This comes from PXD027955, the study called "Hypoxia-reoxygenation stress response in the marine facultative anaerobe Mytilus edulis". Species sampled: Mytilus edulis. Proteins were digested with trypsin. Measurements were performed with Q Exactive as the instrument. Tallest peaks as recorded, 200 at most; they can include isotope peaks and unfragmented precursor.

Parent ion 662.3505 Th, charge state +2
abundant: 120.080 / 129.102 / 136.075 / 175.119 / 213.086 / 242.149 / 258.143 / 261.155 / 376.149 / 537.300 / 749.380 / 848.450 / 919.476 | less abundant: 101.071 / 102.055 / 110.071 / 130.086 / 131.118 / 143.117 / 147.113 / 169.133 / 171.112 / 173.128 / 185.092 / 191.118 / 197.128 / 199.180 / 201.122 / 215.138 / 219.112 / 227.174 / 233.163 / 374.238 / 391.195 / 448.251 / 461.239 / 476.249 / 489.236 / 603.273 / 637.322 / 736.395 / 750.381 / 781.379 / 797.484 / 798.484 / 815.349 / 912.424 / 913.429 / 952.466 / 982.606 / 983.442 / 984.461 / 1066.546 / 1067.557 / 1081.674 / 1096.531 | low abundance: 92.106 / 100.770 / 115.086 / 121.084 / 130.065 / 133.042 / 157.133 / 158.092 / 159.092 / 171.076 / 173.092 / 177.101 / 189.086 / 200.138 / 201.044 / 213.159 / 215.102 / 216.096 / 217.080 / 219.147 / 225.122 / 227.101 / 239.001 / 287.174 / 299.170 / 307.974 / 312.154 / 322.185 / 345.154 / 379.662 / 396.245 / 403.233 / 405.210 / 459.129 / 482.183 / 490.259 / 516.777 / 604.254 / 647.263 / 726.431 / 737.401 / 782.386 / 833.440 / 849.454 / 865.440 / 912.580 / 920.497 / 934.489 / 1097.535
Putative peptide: SGIFAVPDYLNK, 99%
PTMs: none | Molecular formula: C62H94N14O18 | Theoretical neutral mass: 1322.6871 Da | Precursor error: -0.5 ppm | Explained intensity: 50% | Bond coverage: 8 of 11 | Order taken from the database: S1-I3, P7-D8
Fragment matches:
- y6, 749.380
- immonium F, 120.080
- y1-H2O, 129.102
- int PDY, 376.149
- immonium Y, 136.075
- y7, 848.450
- b3, 258.143
- y2, 261.155
- y4, 537.300
- y8, 919.476
- y6 iso1, 750.381
- y1, 147.113
- y9, 1066.546
- y3, 374.238
- a5, 448.251
- b5, 476.249
- y1-NH3, 130.086
- y9 iso1, 1067.557
- int PDYL, 489.236
- int PDYLN, 603.273
- int YLN, 391.195
- y7 iso1, 849.454
- int VPD, 312.154
- b4, 405.210
- immonium F iso1, 121.084